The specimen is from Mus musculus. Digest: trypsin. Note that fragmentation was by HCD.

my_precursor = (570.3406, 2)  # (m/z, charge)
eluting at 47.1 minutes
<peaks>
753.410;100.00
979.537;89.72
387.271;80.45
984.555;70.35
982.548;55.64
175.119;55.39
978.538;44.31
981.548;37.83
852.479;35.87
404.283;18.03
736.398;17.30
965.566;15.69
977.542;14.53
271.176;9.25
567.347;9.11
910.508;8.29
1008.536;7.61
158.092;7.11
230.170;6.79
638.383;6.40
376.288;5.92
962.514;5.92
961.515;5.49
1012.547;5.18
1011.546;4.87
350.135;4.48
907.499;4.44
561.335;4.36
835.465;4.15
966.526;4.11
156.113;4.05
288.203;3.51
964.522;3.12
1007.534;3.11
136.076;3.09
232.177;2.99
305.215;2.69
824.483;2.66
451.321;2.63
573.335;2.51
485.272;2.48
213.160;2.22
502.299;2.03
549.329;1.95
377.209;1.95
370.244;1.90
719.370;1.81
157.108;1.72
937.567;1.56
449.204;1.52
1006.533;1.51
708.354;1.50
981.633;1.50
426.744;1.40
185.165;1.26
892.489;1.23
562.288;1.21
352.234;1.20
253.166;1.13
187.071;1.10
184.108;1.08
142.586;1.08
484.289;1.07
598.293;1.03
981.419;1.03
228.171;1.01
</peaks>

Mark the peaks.
136.076,Y immonium
157.108,y1-H2O
158.092,y1-NH3
175.119,y1
185.165,int VL-CO
187.071,int AD
213.160,int VL
271.176,y2-NH3
288.203,y2
305.215,whole tag
350.135,int YAD
370.244,y3-NH3
376.288,a1
387.271,y3
404.283,b1
449.204,int YADV
484.289,y4-H2O
485.272,y4-NH3
502.299,y4
561.335,prec-H2O²⁺
567.347,b2
573.335,y5
638.383,b3
719.370,y6-NH3
736.398,y6
753.410,b4
824.483,a5
852.479,b5
937.567,a6
965.566,b6

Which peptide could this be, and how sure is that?
[+304.2071]-VYADVLR [0.99]

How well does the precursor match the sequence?
Referenced to the computed m/z of 570.3408, the error is -0.4 ppm.

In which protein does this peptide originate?
COP9 signalosome complex subunit 7a (Cops7a, Q9CZ04), residues 136 to 142.

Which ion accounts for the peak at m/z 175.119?
The peak at m/z 175.119 is y1: the last residue (R), charge 1+.

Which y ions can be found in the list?
y1, y2, y3, y4, y5 and y6.